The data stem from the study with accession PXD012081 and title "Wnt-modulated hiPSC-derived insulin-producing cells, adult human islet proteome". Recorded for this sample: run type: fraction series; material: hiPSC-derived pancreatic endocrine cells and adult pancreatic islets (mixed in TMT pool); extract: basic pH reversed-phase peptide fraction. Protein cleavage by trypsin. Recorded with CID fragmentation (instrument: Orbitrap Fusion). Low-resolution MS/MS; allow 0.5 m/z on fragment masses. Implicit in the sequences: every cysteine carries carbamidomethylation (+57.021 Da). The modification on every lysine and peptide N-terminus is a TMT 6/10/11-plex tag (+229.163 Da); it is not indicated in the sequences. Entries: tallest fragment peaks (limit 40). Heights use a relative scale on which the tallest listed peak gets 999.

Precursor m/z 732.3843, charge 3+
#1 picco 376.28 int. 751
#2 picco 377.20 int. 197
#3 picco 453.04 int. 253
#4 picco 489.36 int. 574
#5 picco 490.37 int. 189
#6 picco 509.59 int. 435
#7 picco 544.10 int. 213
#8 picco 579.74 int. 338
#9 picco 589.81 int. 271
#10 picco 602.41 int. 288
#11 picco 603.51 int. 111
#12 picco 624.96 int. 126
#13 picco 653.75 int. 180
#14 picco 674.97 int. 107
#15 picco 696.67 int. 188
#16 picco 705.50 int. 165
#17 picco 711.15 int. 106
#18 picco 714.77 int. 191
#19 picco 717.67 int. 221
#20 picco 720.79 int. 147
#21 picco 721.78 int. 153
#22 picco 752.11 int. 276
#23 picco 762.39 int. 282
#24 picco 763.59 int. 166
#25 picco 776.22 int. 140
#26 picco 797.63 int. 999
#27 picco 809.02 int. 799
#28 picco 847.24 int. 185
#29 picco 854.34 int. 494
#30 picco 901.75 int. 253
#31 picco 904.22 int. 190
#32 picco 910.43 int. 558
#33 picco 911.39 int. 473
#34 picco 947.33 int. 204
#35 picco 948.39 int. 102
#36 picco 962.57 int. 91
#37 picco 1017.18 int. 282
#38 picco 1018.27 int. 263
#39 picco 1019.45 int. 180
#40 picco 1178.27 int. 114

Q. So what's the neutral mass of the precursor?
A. Using (m/z − 1.00728) × 3, the mass is 2194.131 Da.

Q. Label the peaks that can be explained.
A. {"y1": 376.28, "y2": 489.36, "y3": 602.41, "y4": 762.39, "y6": 947.33, "y8++": 589.81, "y10++": 674.97, "b6": 776.22, "b7": 847.24, "b8": 904.22, "b8++": 453.04, "b11++": 624.96, "b12++": 653.75, "b13++": 717.67, "b14++": 797.63, "b15++": 854.34, "b16++": 910.43, "b9++ or y7++": 509.59, "y1 iso1": 377.20, "y2 iso1": 490.37, "y3 iso1": 603.51, "y4 iso1": 763.59, "y6 iso1": 948.39}

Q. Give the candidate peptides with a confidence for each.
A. GSEAMAAGLCAGQCILK - 99%

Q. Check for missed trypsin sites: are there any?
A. None.